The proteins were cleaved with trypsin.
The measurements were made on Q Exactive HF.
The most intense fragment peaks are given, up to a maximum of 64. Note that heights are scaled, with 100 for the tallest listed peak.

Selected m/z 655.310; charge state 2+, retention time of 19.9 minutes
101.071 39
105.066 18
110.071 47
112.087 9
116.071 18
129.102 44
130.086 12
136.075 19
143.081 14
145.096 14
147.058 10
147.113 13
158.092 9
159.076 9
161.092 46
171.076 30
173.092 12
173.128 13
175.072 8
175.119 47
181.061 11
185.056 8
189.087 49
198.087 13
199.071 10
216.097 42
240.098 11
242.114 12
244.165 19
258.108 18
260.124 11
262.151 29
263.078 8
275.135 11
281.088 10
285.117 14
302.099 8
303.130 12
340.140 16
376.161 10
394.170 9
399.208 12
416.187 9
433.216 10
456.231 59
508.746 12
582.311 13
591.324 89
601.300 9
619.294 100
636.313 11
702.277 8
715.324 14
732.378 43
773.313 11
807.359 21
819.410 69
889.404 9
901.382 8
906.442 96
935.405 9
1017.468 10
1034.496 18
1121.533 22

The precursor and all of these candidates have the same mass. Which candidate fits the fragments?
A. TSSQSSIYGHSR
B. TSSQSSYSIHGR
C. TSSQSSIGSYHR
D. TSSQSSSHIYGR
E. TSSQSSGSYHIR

Final answer: A, TSSQSSIYGHSR. b and y ions matched to peaks: 11 for A, 7 for B, 8 for C, 7 for D and 7 for E.

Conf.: 0.99
Labelled peaks:
- immonium Q, 101.071
- immonium H, 110.071
- immonium R-NH3, 112.087
- immonium Y, 136.075
- y1-NH3, 158.092
- a2, 161.092
- b2-H2O, 171.076
- SS internal, 175.072
- y1, 175.119
- b2, 189.087
- SQ-H2O internal, 198.087
- SQ internal, 216.097
- b3-H2O, 258.108
- y2, 262.151
- SSQ-H2O internal, 285.117
- SSQ internal, 303.130
- y3, 399.208
- y4, 456.231
- y9-H2O 2+, 508.746
- y5, 619.294
- y6, 732.378
- y7, 819.410
- y8, 906.442
- y9-NH3, 1017.468
- y9, 1034.496
- y10, 1121.533